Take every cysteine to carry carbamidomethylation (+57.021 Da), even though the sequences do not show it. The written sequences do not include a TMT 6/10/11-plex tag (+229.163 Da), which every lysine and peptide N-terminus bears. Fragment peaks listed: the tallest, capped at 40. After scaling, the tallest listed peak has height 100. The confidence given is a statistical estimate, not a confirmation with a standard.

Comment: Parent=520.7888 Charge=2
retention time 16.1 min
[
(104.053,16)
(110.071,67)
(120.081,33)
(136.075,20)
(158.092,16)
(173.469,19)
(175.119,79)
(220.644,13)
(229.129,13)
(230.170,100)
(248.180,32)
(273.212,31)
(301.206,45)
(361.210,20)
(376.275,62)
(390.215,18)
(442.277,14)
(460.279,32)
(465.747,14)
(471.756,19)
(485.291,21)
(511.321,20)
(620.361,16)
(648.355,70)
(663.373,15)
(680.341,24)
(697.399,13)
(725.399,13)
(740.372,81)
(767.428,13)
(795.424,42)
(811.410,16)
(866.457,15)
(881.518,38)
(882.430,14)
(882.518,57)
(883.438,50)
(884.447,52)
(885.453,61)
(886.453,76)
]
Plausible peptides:
* APSYFAR: 0.98
Molecular formula: C46[13C]4H74N11[15N]O12
Intensity explained: 43%
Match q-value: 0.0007
Source protein: Acyl-coenzyme A diphosphatase SCS3 (SCS3, G0S3N1)
Taxon: Chaetomium thermophilum
Measured neutral mass: 1039.563 Da
Marked peaks: 120.081 imm(F); 136.075 imm(Y); 158.092 y1-17; 175.119 y1; 229.129 y2-17; 230.170 whole tag; 273.212 a1; 301.206 b1; 485.291 b3; 620.361 a4; 648.355 b4; 740.372 y6; 767.428 a5; 795.424 b5; 866.457 b6

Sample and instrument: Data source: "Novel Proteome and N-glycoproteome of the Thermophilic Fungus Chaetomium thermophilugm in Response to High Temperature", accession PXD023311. Source species: Thermochaetoides thermophila. Experimental condition: strain: CGMCC 3.17990; material: mycelium; medium: CCM medium; time: 3 days growth; temperature: 30, 50 and 55 °C mixed in one TMT set; fraction: 5. Enzyme: trypsin. How were the spectra acquired? On Q Exactive Plus, using HCD.